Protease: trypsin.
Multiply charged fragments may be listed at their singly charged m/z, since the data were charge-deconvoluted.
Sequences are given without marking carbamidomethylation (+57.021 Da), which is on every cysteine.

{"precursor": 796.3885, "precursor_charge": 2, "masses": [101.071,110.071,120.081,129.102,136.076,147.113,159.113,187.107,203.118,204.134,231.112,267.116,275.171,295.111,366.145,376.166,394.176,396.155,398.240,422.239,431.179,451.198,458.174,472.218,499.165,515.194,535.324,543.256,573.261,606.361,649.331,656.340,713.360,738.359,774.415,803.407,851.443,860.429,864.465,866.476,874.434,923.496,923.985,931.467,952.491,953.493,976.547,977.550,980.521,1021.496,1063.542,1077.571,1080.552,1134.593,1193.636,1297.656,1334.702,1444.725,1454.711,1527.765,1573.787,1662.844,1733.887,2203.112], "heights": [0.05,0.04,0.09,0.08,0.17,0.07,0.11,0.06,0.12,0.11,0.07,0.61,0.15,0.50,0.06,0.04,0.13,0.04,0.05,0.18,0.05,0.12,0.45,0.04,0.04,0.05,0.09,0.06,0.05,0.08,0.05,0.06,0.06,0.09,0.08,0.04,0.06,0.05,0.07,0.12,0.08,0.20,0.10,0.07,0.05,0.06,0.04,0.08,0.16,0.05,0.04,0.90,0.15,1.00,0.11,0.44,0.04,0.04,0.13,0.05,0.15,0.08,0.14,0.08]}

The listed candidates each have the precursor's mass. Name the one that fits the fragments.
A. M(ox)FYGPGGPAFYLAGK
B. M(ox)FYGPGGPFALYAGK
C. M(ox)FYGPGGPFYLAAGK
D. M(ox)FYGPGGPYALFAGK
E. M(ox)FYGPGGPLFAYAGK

D
The b and y ion matches total 14 for A, 14 for B, 14 for C, 17 for D and 15 for E.

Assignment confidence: strong, 90%
Explained peaks: y1 at 147.113, y2 at 204.134, y3 at 275.171, y4 at 422.239, y5 at 535.324, y6 at 606.361, y8 at 866.476, y9 at 923.496, y10 at 980.521, y11 at 1077.571, y12 at 1134.593, y13 at 1297.656, y13²⁺ at 649.331, y14 at 1444.725, b2 at 295.111, b3 at 458.174, b4 at 515.194, y1-H2O at 129.102, y2-NH3 at 187.107, b2-CH4SO at 231.112, b3-CH4SO at 394.176, b4-CH4SO at 451.198, a2 at 267.116, PGGPY internal at 472.218, PGGPYA internal at 543.256, immonium F at 120.081, immonium Y at 136.076